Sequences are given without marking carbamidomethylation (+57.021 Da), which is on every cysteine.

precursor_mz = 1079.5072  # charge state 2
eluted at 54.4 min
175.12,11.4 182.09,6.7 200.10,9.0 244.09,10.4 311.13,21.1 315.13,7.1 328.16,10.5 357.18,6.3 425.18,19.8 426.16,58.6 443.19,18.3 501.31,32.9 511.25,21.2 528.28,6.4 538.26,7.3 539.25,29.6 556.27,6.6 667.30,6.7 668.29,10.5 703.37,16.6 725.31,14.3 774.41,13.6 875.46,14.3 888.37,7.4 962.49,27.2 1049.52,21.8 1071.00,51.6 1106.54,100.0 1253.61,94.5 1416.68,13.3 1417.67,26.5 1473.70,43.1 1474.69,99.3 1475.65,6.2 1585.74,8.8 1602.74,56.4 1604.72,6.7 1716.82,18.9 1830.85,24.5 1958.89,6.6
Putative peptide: QAQDIEGYFGSSTASDQVVR
Confidence: 99%
Elemental formula: C91H140N26O35
Precursor error: +1.1 ppm
Organism: Sordaria macrospora
Measured neutral mass: 2157.000 Da
Ions assigned:
175.12,11.4[y1+] 182.09,6.7[b2-H2O+] 200.10,9.0[b2+] 244.09,10.4[int(QD)] 311.13,21.1[b3-NH3+] 315.13,7.1[int(AQD)] 328.16,10.5[b3+] 357.18,6.3[int(QDI)] 425.18,19.8[b4-H2O+] 426.16,58.6[b4-NH3+] 443.19,18.3[b4+] 501.31,32.9[y4+] 511.25,21.2[?] 528.28,6.4[a5+] 538.26,7.3[b5-H2O+] 539.25,29.6[b5-NH3+] 556.27,6.6[b5+] 667.30,6.7[b6-H2O+] 668.29,10.5[b6-NH3+] 703.37,16.6[y6+] 725.31,14.3[b7-NH3+] 774.41,13.6[y7+] 875.46,14.3[y8+] 888.37,7.4[b8-NH3+] 962.49,27.2[y9+] 1049.52,21.8[y10+] 1071.00,51.6[prec-NH3++] 1106.54,100.0[y11+] 1253.61,94.5[y12+] 1416.68,13.3[y13+] 1417.67,26.5[?] 1473.70,43.1[y14+] 1474.69,99.3[?] 1475.65,6.2[?] 1585.74,8.8[?] 1602.74,56.4[y15+] 1604.72,6.7[?] 1716.82,18.9[?] 1830.85,24.5[y17+] 1958.89,6.6[?]

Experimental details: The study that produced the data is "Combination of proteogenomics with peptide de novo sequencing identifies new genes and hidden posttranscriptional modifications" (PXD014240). Sample source (organism): Sordaria macrospora. The proteins had been digested by trypsin.